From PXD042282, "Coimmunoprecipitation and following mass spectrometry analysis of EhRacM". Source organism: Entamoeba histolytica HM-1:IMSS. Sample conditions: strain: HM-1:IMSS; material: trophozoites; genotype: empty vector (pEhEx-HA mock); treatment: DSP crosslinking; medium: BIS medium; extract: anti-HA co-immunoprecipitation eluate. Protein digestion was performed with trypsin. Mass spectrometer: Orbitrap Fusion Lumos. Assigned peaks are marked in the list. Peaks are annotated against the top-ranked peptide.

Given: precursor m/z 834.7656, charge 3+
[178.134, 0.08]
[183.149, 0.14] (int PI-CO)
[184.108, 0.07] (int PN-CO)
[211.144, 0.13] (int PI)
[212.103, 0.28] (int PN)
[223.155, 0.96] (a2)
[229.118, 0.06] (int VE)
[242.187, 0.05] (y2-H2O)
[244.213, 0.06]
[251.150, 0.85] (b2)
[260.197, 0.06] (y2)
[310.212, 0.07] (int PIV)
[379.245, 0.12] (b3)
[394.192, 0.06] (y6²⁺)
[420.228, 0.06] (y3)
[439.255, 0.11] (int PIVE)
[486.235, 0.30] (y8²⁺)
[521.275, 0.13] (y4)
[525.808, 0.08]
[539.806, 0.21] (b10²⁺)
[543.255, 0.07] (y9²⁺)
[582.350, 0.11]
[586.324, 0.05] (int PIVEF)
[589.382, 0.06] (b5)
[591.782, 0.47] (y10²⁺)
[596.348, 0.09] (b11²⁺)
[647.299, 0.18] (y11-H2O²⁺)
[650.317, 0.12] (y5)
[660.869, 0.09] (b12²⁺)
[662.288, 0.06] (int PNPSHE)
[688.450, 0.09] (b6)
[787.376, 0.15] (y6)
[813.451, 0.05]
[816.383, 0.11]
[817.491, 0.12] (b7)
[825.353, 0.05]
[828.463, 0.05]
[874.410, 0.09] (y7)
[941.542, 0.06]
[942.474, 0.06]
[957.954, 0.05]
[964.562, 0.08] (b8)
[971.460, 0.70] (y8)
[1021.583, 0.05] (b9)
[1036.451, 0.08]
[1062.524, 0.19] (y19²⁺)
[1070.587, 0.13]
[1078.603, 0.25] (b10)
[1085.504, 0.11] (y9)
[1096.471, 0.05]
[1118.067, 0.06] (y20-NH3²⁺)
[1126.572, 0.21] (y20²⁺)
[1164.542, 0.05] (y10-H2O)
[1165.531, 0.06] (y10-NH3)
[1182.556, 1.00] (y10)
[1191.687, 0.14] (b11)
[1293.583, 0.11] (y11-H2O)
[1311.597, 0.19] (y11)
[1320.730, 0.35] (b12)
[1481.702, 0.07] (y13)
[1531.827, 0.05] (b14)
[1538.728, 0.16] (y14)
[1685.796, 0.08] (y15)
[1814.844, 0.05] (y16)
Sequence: HIKPIVEFGGIEPNPSHETC[Carbamidomethyl]IK (firm)
Mods: carbamidomethylation on C20 | Calculated monoisotopic mass: 2501.2737 Da | Mass error: +0.5 ppm | Explained intensity: 90% | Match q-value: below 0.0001 | Source protein: NADP-dependent alcohol dehydrogenase 3 (ADH3, Q24857)